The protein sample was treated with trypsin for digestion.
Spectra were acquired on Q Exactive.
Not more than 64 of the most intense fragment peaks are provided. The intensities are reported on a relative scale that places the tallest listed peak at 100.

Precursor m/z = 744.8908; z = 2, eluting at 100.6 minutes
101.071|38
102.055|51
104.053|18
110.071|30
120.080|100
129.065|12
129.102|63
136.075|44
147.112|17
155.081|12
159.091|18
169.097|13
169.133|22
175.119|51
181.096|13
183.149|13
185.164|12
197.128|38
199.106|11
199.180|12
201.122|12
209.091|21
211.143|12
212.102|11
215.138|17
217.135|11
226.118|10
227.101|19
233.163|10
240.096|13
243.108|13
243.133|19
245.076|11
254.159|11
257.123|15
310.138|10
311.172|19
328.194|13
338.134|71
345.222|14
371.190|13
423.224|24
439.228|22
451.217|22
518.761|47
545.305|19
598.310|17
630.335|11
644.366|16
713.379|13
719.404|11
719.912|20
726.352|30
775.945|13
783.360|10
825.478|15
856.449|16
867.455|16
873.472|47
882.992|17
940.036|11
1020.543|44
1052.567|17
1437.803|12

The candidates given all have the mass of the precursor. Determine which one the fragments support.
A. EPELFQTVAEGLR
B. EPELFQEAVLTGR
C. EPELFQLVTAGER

Answer: A

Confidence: very strong, 99%
Peaks accounted for: 175.119: y1, 345.222: y3, 545.305: y5, 644.366: y6, 873.472: y8, 1020.543: y9, 227.101: b2, 328.194: y3-NH3, 856.449: y8-NH3, 209.091: b2-H2O, 338.134: b3-H2O, 451.217: b4-H2O, 726.352: b6-H2O, 102.055: a1, 199.106: a2, 371.190: internal-AEGL, 101.071: immonium Q, 120.080: immonium F